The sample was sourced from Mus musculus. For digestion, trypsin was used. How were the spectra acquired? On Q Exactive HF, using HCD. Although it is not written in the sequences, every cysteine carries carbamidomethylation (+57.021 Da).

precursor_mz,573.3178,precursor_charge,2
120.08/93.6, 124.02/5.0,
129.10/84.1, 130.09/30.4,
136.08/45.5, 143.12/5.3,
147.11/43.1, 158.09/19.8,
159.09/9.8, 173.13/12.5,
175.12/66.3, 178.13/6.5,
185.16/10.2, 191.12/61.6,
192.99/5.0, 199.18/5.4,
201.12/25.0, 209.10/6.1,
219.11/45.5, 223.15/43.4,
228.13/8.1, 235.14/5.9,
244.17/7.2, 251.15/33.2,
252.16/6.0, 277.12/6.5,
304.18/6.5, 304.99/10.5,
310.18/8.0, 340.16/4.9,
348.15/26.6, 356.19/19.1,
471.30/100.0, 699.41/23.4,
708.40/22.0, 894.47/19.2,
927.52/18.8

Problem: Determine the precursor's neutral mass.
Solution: First m/z − 1.00728, then × 2: 1144.621 Da.

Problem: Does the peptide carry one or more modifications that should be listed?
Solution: Modifications to report: none.

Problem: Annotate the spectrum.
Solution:
ion	m/z
y4+	471.30
immonium F	120.08
y1+	175.12
a2+	191.12
b2+	219.11
b3+	348.15
y6+	699.41
y1-NH3+	158.09
y8+	927.52
internal FE	277.12

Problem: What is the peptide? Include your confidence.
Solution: AFEVLDPAKR (0.95)

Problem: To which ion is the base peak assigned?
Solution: The peak at m/z 471.30 is the ion y4+, which here means the last 4 residues (PAKR), charge 1+.

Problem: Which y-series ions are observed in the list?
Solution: y1, y4, y6 and y8.

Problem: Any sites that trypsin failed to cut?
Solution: 1 missed, following K9.

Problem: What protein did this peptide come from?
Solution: Dynein regulatory complex protein 8 (Efcab2, Q9CQ46), residues 102 to 111.